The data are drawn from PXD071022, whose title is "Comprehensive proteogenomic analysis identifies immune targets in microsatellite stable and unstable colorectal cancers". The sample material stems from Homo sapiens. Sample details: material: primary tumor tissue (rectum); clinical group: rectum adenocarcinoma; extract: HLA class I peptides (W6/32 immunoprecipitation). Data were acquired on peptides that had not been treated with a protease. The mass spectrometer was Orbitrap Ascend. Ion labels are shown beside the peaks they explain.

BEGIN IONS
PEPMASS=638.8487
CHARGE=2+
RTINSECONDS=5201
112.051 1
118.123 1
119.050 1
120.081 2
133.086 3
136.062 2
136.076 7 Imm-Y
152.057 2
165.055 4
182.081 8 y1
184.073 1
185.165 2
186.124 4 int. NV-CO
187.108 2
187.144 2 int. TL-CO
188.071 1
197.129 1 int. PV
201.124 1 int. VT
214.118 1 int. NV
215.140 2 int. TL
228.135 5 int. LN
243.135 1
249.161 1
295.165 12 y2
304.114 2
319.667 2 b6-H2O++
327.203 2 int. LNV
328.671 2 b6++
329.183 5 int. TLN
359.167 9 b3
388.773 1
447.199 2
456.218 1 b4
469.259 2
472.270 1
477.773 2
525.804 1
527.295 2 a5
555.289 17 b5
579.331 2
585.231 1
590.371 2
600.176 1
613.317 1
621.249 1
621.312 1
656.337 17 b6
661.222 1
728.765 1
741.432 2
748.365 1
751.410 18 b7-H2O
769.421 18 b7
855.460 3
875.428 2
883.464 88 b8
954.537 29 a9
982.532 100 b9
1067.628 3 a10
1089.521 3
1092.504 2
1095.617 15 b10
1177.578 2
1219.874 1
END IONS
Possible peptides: {"RSDPVTLNVLY": "secure"}
PTMs: none; Chemical formula: C57H93N15O18; Error: +0.4 ppm; Explained intensity: 85%; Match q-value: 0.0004; Neutral mass: 1275.683 Da; Order not fixed by the main ion series: R1-D3
Probable second peptide in the scan: STDVSDLLHQY/2 at m/z 639.30, with 304.114 (b3) | 447.199 (y3) | 875.428 (y7) | 1089.521 (y9)